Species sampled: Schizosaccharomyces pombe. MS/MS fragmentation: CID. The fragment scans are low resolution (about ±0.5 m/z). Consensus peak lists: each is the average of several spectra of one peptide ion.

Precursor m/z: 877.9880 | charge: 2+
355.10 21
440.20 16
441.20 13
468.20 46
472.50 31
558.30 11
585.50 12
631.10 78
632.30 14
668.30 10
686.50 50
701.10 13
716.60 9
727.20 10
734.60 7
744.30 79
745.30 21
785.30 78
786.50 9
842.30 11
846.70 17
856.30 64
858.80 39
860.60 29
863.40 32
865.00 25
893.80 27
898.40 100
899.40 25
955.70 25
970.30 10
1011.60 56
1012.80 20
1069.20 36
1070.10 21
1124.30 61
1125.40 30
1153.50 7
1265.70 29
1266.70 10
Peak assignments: 355.10 is b3; 440.20 is a4; 468.20 is b4; 585.50 is y5; 631.10 is b5; 668.30 is y6-H2O; 686.50 is y6; 701.10 is y12²⁺; 727.20 is b6-NH3; 744.30 is b6; 745.30 is b6 M+1; 785.30 is y7; 898.40 is y8; 899.40 is y8 M+1; 970.30 is b8; 1011.60 is y9; 1153.50 is b10-NH3; 1265.70 is b11-H2O
Top hit: E(pyro)QDIYLILVTLSTHK (prob. 0.99)
Formula: C81H131N19O24; Explained intensity: 55%; Backbone bonds with an ion: 8 of 14; Source protein: Aminopeptidase 1 (ape1, Q9USX1); Protein positions: 773-787; Residues whose order the peaks leave open: E1-D3, L11-K15